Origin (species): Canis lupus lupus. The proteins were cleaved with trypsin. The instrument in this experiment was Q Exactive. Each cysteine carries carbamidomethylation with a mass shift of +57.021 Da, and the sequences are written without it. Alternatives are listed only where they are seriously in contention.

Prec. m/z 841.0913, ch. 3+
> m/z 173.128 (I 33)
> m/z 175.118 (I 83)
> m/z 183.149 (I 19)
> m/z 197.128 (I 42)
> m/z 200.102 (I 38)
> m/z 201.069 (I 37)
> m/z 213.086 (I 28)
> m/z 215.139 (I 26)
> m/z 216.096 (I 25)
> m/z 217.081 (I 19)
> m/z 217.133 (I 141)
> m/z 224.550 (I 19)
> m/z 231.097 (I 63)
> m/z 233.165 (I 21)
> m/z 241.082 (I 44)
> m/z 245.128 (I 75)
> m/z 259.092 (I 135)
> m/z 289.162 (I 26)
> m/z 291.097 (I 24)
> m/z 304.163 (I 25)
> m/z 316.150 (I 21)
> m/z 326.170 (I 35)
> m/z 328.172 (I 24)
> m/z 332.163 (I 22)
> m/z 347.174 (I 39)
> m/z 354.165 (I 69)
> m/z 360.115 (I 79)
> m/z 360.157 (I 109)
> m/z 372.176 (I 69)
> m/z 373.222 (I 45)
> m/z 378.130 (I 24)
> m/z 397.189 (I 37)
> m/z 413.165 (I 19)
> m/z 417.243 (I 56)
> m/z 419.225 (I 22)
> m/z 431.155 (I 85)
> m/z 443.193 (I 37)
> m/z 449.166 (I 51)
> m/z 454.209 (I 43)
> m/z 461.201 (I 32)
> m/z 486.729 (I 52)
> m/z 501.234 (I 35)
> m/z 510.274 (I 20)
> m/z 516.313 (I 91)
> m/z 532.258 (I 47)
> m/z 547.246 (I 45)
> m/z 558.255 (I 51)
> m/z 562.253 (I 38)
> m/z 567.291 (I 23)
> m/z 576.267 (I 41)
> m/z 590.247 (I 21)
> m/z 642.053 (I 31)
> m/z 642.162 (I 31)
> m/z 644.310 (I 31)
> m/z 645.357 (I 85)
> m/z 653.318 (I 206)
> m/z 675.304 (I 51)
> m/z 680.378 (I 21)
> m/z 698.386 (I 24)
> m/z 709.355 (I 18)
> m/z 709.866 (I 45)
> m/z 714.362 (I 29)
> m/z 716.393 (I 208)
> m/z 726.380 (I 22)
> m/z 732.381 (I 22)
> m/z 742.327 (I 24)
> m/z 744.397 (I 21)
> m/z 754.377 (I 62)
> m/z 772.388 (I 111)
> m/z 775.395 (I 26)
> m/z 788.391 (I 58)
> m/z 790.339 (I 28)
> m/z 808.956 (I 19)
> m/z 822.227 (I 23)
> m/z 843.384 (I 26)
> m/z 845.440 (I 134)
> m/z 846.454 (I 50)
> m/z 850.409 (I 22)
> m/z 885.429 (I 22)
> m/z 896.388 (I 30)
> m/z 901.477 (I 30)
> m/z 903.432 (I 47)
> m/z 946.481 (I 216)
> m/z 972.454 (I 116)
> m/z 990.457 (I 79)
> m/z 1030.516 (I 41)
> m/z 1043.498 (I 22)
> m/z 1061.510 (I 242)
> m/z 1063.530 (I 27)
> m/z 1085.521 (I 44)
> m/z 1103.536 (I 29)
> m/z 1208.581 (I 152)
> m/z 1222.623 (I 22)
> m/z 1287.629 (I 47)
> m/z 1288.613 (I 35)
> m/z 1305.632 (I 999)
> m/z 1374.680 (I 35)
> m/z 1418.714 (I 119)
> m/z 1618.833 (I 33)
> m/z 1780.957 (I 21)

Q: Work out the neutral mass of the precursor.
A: 2520.252 Da, the result of (m/z minus 1.00728) times 3.

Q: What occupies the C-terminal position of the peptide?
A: R, arginine.

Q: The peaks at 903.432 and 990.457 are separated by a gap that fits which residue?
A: Measured gap 87.025 versus residue mass 87.032: a match to serine (S).

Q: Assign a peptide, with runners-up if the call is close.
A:
* EEIFGPVMSILPFDTEAEVLER - 99%

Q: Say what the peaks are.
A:
m/z 175.118: y1
m/z 197.128: internal PV
m/z 217.081: internal DT
m/z 217.133: internal PF-CO
m/z 231.097: a2
m/z 241.082: b2-H2O
m/z 245.128: internal PF
m/z 259.092: b2
m/z 304.163: y2
m/z 328.172: internal PVM
m/z 332.163: internal MSI
m/z 354.165: b3-H2O
m/z 360.157: internal PFD
m/z 372.176: b3
m/z 417.243: y3
m/z 461.201: internal PFDT
m/z 501.234: b4-H2O
m/z 516.313: y4
m/z 558.255: b5-H2O
m/z 576.267: b5
m/z 590.247: internal PFDTE
m/z 644.310: y11-H2O(2+)
m/z 645.357: y5
m/z 653.318: y11(2+)
m/z 698.386: y6-H2O
m/z 709.866: y12(2+)
m/z 716.393: y6
m/z 744.397: a7
m/z 754.377: b7-H2O
m/z 772.388: b7
m/z 845.440: y7
m/z 903.432: b8
m/z 946.481: y8
m/z 972.454: b9-H2O
m/z 990.457: b9
m/z 1043.498: y9-H2O
m/z 1061.510: y9
m/z 1103.536: b10
m/z 1208.581: y10
m/z 1287.629: y11-H2O
m/z 1288.613: y11-NH3
m/z 1305.632: y11
m/z 1418.714: y12
m/z 1618.833: y14

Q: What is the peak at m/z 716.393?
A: m/z 716.393 represents y6, namely the last 6 residues (AEVLER), charge 1+.

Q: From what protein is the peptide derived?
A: 4-trimethylaminobutyraldehyde dehydrogenase (A0A8C0SYE4), residues 414 to 435 (not unique: other genes encoding it, 5).